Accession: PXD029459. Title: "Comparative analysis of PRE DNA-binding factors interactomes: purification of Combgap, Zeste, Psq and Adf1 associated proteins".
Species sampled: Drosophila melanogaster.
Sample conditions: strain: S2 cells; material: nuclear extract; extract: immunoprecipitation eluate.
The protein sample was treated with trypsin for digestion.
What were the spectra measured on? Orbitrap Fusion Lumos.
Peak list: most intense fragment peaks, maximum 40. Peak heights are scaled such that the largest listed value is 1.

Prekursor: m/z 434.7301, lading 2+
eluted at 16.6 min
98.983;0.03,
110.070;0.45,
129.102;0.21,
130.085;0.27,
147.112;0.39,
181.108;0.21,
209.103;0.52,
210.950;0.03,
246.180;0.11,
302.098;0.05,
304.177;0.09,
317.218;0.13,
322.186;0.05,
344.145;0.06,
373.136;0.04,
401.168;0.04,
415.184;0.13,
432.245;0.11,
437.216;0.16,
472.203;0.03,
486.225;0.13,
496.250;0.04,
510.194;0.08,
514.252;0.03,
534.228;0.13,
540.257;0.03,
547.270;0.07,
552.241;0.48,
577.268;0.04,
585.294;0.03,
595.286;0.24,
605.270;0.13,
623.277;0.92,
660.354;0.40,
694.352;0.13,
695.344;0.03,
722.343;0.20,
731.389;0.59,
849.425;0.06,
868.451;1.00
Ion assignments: 147.112: y1, 246.180: y2, 317.218: y3, 432.245: y4, 547.270: y5, 660.354: y6, 731.389: y7, 209.103: b2, 322.186: b3, 437.216: b4, 552.241: b5, 623.277: b6, 722.343: b7, 129.102: y1-H2O, 130.085: y1-NH3, 304.177: b3-H2O, 534.228: b5-H2O, 605.270: b6-H2O, 181.108: a2, 694.352: a7, 868.451: prec, 302.098: DDA internal, 344.145: LDD internal, 401.168: DDAV internal, 415.184: ALDD internal, 110.070: immonium H
Ranked matches:
  HALDDAVK, very strong, 99%
Monoisotopic mass: 867.4450 Da
Matched intensity: 89%
Cleavages seen: 7 of 7
Neutral mass: 867.446 Da
Order taken from the database: none